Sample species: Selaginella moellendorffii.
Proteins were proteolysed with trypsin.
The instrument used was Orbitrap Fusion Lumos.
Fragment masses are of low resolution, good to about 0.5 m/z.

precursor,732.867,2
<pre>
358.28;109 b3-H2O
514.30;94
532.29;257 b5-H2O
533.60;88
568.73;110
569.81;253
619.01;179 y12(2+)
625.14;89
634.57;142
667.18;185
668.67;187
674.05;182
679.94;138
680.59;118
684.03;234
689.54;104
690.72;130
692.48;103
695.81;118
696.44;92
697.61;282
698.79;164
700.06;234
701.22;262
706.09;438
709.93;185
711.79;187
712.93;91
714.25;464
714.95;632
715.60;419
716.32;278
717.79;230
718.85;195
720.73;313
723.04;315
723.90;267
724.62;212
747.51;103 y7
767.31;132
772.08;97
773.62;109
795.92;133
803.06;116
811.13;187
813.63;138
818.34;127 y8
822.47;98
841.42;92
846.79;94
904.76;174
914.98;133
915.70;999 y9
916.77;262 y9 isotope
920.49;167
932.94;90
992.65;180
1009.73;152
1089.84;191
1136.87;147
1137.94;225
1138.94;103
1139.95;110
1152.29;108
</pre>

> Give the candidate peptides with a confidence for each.
EVM(+15.99)SSPAITLSADK (very strong)

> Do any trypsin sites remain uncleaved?
It has none.